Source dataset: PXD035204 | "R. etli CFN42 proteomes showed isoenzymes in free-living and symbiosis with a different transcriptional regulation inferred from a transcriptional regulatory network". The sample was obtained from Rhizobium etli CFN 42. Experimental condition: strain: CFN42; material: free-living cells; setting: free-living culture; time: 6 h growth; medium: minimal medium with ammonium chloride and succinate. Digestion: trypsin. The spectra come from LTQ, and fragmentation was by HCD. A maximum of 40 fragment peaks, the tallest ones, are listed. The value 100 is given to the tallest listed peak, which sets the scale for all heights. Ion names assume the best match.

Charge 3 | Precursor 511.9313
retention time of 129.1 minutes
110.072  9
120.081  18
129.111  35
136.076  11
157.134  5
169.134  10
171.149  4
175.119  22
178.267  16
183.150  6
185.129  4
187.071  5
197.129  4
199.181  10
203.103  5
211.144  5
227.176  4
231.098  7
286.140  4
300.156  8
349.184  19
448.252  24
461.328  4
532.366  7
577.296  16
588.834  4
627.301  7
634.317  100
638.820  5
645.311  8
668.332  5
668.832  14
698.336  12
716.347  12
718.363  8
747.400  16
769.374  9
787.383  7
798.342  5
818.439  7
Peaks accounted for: 175.12 (y1 +R), 349.18 (y3 +SS), 448.25 (y4 +V), 577.30 (y5 +E), 634.32 (y6 +G), 747.40 (y7 +L), 818.44 (y8 +A), 231.10 (b2 +TE), 645.31 (b6), 716.35 (b7 +A), 787.38 (b8 +A), 627.30 (b6-H2O), 698.34 (b7-H2O), 769.37 (b8-H2O), 203.10 (a2), 157.13 (internal LA-CO), 185.13 (internal LA), 187.07 (internal GE), 286.14 (internal GEV), 300.16 (internal LGE)
Proposed peptides:
1) TEETLAAALGEVSSR [99%]
Modifications: none; Formula: C63H108N18O26; Monoisotopic mass: 1532.7682 Da; Error: +2.5 ppm; Explained intensity: 62%; Cleavages seen: 9 of 14; Source protein: Cell division protein ZapA (RHE_CH03493, Q2K4I7); Protein positions: 94-108; Organism: Rhizobium etli; Order not fixed by the main ion series: T1-E2, E3-A6